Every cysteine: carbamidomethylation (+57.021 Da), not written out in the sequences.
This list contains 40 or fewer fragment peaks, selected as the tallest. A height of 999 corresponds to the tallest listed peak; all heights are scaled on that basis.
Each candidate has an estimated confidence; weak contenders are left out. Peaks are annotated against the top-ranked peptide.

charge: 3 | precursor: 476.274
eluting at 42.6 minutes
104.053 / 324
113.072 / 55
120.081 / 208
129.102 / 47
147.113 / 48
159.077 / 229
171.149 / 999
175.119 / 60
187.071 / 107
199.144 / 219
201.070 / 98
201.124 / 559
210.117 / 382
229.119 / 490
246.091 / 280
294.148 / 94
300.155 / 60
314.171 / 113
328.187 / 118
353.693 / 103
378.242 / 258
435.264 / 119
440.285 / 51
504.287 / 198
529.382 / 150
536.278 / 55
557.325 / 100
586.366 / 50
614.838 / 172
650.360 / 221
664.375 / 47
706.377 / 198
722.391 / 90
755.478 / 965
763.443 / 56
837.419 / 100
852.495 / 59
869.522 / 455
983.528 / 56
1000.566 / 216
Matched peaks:
147.113,y1+
529.382,y4+
755.478,y6+
378.242,y6++
869.522,y7+
435.264,y7++
1000.566,y8+
557.325,y9++
614.838,y10++
664.375,y11++
199.144,b2+
314.171,b3+
129.102,y1-H2O+
852.495,y7-NH3+
983.528,y8-NH3+
171.149,a2+
201.124,internal DL-CO
229.119,internal DL
246.091,internal MN
328.187,internal VDL
104.053,M immonium
Plausible peptides:
1. VVDLMNPEILRK | 99%
Formula: C63H111N17O18S | Bonds covered: 8 of 11 | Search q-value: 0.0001 | Order taken from the database: P7-E8, I9-R11

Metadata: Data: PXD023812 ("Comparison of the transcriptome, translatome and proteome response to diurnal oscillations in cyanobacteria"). Biological source: Synechocystis sp. PCC 6803 substr. GT-I. Sample conditions: strain: PCC 6803 substrain GT-I; material: cells; medium: BG-11; setting: turbidostat photobioreactor, artificial day-night light regime, 7% CO2. Proteolytic enzyme: trypsin. Instrument and fragmentation method: Q Exactive HF, HCD.